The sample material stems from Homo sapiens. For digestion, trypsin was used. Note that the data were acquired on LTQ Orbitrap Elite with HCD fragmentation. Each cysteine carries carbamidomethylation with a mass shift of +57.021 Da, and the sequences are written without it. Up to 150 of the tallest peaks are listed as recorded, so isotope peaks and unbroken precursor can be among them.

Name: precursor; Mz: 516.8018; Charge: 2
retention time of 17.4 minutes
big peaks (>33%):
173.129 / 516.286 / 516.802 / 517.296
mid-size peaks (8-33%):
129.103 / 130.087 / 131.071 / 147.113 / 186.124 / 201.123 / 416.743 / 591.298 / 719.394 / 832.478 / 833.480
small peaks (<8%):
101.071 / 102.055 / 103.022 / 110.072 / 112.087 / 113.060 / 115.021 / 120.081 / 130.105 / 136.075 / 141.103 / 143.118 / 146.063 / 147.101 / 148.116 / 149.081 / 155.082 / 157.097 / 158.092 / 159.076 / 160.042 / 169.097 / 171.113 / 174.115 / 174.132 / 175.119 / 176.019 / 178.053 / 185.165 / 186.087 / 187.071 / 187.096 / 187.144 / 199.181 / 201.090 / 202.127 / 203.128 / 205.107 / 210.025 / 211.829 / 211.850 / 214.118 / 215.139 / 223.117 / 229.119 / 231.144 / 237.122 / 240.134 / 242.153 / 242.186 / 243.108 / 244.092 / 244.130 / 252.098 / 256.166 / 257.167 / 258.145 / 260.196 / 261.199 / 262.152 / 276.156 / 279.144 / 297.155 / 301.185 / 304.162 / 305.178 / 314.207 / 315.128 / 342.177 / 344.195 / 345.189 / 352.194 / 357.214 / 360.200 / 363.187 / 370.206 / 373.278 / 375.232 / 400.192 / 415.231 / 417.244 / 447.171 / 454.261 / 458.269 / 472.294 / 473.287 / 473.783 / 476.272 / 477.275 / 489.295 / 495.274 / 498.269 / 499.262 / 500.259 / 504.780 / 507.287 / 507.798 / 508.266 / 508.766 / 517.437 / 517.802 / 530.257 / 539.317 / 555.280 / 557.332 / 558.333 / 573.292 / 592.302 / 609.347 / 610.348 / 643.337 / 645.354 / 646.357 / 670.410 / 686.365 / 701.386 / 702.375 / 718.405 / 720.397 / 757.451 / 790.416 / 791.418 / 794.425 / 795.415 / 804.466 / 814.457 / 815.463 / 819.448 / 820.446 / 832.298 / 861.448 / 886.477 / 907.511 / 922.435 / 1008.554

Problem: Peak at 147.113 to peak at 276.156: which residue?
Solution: The interval measures 129.043 and matches glutamine (Q) with deamidation, residue mass 129.043.

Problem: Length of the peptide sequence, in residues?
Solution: Length: 9 residues.

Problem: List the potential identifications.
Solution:
1. SLLKDISQ(+0.98)K 99%

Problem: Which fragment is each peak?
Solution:
173.129  a2
516.802  prec^2
129.103  y1-H2O
201.123  b2
832.478  y7
719.394  y6
147.113  y1
591.298  y5
416.743  y7^2
130.087  y1-NH3
833.480  y7 iso1
476.272  y4
557.332  b5
363.187  y3
720.397  y6 iso1
258.145  y2-H2O
242.186  internal LK
473.287  y8^2
417.244  y7^2 iso1
573.292  y5-H2O
507.798  prec-H2O^2
360.200  y6^2
174.132  a2 iso1
592.302  y5 iso1
357.214  internal LKD
276.156  y2
314.207  b3
130.105  y1-H2O iso1
701.386  y6-H2O
202.127  b2 iso1
229.119  internal DI
670.410  b6
244.130  internal KD
757.451  b7
539.317  b5-H2O
558.333  b5 iso1
477.275  y4 iso1
148.116  y1 iso1

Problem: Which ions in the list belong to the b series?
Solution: b2, b3, b5, b6 and b7.

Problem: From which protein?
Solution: Laminin subunit beta-1 (LAMB1, P07942), residues 1770 to 1778.

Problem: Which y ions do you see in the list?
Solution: y1, y2, y3, y4, y5, y6, y7 and y8.

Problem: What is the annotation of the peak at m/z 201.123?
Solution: The m/z 201.123 peak is b2, meaning the first 2 residues (SL), charge 1+.